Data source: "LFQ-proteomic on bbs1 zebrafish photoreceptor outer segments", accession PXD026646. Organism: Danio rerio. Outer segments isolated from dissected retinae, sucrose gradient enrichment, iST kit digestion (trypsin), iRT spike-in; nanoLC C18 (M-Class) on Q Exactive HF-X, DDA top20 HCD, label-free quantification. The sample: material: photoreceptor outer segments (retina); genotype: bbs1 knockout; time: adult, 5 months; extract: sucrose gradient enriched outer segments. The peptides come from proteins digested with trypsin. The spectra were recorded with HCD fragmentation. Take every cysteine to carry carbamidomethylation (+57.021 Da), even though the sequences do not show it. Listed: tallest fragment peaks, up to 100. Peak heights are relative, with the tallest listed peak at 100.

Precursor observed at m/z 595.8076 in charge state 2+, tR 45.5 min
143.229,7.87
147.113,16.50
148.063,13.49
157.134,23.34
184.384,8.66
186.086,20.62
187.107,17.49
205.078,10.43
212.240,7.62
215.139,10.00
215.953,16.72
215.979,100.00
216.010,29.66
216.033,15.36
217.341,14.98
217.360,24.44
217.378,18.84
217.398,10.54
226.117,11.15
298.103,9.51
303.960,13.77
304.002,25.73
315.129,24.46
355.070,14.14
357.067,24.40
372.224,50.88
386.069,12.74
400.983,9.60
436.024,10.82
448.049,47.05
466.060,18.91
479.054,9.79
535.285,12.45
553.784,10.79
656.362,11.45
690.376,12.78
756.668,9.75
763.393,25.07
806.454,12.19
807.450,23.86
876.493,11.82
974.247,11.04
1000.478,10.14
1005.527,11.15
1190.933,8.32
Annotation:
147.113	y1
186.086	b2
298.103	b3-NH3
315.129	b3
372.224	y3
535.285	y4
763.393	y6
876.493	y7
1005.527	y8
Peptide: ANEIDIYPQK [99%]
Formula: C53H83N13O18 | Error: +2.3 ppm | Matched intensity: 22% | Bonds covered: 6 of 9 | Protein match: Septin 9b (septin9b, A0A2R8Q8Y9) | Position in protein: 434-443 | Observed mass: 1189.601 Da | Stretches of unproven order: A1-N2, D5-I6, P8-Q9